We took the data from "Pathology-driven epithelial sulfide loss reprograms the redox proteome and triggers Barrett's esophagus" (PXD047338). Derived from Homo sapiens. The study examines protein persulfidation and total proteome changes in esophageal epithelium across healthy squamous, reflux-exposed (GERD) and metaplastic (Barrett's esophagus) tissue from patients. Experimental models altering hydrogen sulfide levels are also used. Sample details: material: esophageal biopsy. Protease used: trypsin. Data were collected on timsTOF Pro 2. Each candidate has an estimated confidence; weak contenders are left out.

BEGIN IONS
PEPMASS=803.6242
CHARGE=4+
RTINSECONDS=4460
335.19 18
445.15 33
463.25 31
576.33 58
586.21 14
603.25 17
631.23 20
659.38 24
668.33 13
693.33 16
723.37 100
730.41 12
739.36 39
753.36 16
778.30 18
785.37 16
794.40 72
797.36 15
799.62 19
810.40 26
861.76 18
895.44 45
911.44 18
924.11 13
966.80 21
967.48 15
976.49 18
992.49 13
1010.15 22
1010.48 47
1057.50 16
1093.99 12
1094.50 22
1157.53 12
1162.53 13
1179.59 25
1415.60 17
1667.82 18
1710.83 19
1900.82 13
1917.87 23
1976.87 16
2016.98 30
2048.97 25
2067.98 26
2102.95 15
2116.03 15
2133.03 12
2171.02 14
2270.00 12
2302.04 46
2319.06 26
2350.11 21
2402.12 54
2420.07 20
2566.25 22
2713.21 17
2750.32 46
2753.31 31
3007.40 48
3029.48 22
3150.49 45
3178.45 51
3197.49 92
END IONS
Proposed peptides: {"DAEEWFHTKSAELNKEVSTNTAM(+15.99)IQTSK": "fairly high, 90%"}
Chemical formula: C137H215N37O50S
Calculated mass: 3210.5139 Da
Precursor error: -14.4 ppm
Share of listed intensity explained: 31%
Bonds covered: 11 of 27
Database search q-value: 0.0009
Protein: Keratin, type I cytoskeletal 13 (KRT13, P13646)
Location: 291-318
Precursor neutral mass: 3210.468 Da
Assignments: 335.19 y3, 463.25 y4, 576.33 y5, 723.37 y6, 794.40 y7, 895.44 y8, 1667.82 y15, 2067.98 y19, 445.15 b4, 631.23 b5, 778.30 b6, 2750.32 y24-NH3, 3007.40 y26-H2O